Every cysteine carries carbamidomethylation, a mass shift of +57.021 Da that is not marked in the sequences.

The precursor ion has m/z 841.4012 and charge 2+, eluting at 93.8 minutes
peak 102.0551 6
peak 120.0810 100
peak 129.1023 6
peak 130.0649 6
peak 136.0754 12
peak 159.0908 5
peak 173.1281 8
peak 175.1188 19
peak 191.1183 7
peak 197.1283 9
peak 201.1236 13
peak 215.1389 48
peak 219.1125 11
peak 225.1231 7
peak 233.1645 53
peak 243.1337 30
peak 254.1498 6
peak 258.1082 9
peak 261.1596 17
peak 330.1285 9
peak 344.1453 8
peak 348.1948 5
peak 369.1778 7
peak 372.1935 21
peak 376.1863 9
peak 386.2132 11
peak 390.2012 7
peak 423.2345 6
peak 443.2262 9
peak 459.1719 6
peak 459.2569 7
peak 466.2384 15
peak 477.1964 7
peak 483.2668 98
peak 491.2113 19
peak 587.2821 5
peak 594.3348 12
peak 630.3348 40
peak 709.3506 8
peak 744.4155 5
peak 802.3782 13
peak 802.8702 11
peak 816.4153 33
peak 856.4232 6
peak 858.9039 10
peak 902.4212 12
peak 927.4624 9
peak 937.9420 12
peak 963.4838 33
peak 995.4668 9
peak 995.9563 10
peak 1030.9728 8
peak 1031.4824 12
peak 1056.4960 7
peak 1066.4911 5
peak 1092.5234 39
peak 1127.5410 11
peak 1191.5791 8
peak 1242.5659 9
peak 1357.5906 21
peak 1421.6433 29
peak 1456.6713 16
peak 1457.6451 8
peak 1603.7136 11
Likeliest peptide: FIDDVEFWFPPGGR - very strong, 99%
Chemical formula: C82H108N18O21
Precursor error: -3.4 ppm
Share of listed intensity explained: 54%
Observed mass: 1680.788 Da
Order taken from the database: F1-I2, P11-G13
Peak labels: 175.1188: y1 +R; 386.2132: y4 +PGG; 483.2668: y5 +P; 630.3348: y6 +F; 816.4153: y7 +W; 963.4838: y8 +F; 1092.5234: y9 +E; 1421.6433: y12 +DDV; 261.1596: b2 +FI; 376.1863: b3 +D; 491.2113: b4 +D; 466.2384: y5-NH3; 233.1645: a2; 348.1948: a3; 330.1285: internal DDV; 344.1453: internal IDD; 459.1719: internal DDVE; 102.0551: immonium E; 120.0810: immonium F; 159.0908: immonium W

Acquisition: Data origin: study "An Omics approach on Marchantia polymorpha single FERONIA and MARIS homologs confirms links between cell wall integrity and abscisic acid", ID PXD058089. Sampled organism(s): Marchantia polymorpha. The digesting enzyme was trypsin. Instrument: Q Exactive Plus; fragmentation: HCD.